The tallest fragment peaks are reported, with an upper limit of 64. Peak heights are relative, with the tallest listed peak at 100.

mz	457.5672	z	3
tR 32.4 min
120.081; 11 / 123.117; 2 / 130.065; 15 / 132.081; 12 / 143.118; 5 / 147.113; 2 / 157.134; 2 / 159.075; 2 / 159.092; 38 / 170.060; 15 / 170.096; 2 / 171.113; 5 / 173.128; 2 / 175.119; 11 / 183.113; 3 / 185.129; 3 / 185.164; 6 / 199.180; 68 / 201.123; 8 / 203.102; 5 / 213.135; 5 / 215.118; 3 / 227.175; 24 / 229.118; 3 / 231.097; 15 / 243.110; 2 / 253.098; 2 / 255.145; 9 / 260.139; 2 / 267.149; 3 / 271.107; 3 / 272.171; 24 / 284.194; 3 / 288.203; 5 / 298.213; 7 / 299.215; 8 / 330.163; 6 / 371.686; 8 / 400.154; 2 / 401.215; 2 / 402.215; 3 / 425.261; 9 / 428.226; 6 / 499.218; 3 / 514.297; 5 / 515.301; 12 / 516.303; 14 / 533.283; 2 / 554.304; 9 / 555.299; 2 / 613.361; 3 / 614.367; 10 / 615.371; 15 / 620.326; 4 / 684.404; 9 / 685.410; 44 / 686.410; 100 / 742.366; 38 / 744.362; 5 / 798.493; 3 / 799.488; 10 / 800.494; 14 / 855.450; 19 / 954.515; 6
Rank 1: WTEVIGMEHIR (0.99)
Modified residues: none | Calculated mass: 1369.6813 Da | Error: -1.1 ppm | Backbone bonds with an ion: 7 of 10 | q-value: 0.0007 | From protein: Lipid A biosynthesis lauroyltransferase (lpxL, P0ACV1) | Location: 107-117 | Residues whose order the peaks leave open: W1-E3, G6-M7
Explained peaks: imm(W) = 159.092 | y1+ = 175.119 | y3++ = 213.135 | a2+ = 260.139 | y2+ = 288.203 | TEV internal = 330.163 | y6++ = 371.686 | y3+ = 425.261 | y7++ = 428.226 | y9-H2O++ = 533.283 | y4+ = 554.304 | y6+ = 742.366 | y7+ = 855.450 | y8+ = 954.515

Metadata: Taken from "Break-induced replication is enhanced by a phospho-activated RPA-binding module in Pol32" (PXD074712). Species in the dataset: Escherichia coli and Saccharomyces cerevisiae. Conditions of this sample: material: recombinant Trx-Pol32 RBM (aa 248-264) fusion protein expressed in E. coli; treatment: in vitro kinase reaction with TAP-tagged Rim11. Digestion protease: trypsin. Spectra were recorded on Orbitrap Exploris 480 using HCD fragmentation.